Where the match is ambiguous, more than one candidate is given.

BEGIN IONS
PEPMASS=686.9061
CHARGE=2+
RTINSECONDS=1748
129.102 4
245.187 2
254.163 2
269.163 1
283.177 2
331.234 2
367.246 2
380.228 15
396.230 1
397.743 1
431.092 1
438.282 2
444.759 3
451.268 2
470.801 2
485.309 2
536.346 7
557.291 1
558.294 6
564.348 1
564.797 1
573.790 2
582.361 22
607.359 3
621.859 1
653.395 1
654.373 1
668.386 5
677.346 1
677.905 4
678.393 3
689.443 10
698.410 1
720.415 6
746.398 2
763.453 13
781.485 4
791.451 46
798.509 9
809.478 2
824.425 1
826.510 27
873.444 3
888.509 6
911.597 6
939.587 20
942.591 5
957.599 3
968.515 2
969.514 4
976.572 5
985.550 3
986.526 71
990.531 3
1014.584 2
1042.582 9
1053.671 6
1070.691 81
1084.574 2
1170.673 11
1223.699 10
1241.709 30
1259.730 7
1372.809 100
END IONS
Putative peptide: LPRAPGQAPPGKAL
Estimated confidence: high
Not ruled out: none in contention
PTMs: none
Calculated monoisotopic mass: 1371.7987 Da
Mass error: -0.7 ppm
Explained intensity: 50%
Residues the ladder does not order: P2-R3, P5-Q7
Assigned peaks: 283.177 -> PGK internal, 331.234 -> y3, 367.246 -> b3, 380.228 -> PPGK internal, 396.230 -> b8²⁺, 438.282 -> b4, 444.759 -> b9²⁺, 451.268 -> PPGKA internal, 485.309 -> y5, 582.361 -> y6, 653.395 -> y7, 677.905 -> precursor-H2O²⁺, 678.393 -> precursor-NH3²⁺, 720.415 -> b7, 763.453 -> a8, 791.451 -> b8, 888.509 -> b9, 985.550 -> b10, 1014.584 -> a11, 1042.582 -> b11, 1170.673 -> b12, 1223.699 -> b13-H2O, 1241.709 -> b13, 1259.730 -> y13, 1372.809 -> precursor

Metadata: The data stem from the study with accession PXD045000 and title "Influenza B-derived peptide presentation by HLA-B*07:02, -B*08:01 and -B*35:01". This sample is of Homo sapiens origin. Conditions of this sample: strain: C1R.B*07:02; material: B-lymphoblastoid cells; genotype: transfected with HLA-B*07:02; treatment: uninfected; extract: HLA class I peptides immunopurified with W6/32 antibody; fraction: pool 1. Was there a digestion step? No, the peptides were measured without protease treatment. The mass spectrometer used for acquisition was Q Exactive.